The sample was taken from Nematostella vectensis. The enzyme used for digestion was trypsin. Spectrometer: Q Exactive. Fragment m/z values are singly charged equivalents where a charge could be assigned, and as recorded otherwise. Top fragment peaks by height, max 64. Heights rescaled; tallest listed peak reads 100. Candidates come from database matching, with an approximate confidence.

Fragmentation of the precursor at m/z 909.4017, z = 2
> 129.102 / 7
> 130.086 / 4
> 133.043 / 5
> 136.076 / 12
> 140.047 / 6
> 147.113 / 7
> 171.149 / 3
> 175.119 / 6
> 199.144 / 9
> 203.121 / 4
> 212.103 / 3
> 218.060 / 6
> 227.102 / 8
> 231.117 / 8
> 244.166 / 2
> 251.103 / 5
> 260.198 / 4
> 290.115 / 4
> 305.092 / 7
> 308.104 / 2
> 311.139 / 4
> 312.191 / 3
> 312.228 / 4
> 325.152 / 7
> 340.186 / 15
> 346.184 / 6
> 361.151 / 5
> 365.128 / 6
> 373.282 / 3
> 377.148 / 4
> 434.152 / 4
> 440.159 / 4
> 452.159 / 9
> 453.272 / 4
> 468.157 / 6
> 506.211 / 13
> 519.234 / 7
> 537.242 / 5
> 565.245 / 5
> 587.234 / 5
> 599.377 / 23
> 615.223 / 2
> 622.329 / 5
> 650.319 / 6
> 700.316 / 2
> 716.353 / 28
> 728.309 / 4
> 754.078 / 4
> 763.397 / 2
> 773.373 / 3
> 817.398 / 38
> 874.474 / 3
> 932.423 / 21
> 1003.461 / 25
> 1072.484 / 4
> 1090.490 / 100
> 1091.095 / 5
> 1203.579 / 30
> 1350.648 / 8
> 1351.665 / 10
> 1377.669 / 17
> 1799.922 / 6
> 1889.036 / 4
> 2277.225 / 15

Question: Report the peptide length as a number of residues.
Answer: Residues: 16.

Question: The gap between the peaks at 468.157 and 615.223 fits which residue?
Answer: The observed gap, 147.066, agrees with the residue mass of phenylalanine (F), 147.068.

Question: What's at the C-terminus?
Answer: Arginine [R].

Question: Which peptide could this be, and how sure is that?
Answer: YSGC[+57.0215]FISADTPIC[+57.0215]GNR - 99%

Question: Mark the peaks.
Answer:
175.12,y1
346.18,y3
506.21,y4
716.35,y6
817.40,y7
932.42,y8
1003.46,y9
1090.49,y10
1203.58,y11
1350.65,y12
251.10,b2
468.16,b4
615.22,b5
728.31,b6
1072.48,y10-H2O
537.24,y10-NH3++
290.12,b3-H2O
440.16,a4
700.32,a6
218.06,int GC[+57.0215]
305.09,int SGC[+57.0215]
308.10,int C[+57.0215]F
312.19,int TPI
365.13,int GC[+57.0215]F
452.16,int SGC[+57.0215]F
133.04,imm C(cam)
136.08,imm Y